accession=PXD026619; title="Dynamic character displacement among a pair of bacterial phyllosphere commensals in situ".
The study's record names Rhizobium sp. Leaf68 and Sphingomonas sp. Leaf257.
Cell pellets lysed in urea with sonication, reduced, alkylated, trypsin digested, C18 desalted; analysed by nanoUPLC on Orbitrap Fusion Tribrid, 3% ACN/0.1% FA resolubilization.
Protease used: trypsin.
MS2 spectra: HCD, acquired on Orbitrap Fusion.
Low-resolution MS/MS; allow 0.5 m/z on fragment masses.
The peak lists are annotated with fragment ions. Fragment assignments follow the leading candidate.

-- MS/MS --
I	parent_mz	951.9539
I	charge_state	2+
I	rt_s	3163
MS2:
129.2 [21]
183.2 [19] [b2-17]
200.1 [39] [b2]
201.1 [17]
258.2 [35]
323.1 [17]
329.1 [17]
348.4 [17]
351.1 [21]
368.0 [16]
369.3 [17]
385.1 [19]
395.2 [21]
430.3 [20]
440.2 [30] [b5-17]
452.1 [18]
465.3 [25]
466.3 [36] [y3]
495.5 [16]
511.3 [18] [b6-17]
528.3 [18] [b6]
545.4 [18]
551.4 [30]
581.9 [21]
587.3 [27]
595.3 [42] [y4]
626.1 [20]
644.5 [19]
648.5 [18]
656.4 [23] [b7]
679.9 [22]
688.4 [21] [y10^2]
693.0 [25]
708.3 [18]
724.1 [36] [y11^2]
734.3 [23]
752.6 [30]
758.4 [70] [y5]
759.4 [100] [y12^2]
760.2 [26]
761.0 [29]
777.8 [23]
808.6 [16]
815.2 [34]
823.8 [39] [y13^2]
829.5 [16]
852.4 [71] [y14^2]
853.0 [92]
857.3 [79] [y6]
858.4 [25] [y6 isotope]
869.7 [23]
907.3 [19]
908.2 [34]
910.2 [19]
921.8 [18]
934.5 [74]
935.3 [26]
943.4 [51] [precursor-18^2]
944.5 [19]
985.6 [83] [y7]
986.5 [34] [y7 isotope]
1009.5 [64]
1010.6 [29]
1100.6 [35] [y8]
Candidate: AQGEAAQFDKVYEQYR
Reliability: almost certain, 99%
Formula: C84H123N23O28
Precursor error: +1.3 ppm
Backbone bonds with an ion: 12 of 15
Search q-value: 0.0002
Stretches of unproven order: A1-Q2, Q14-R16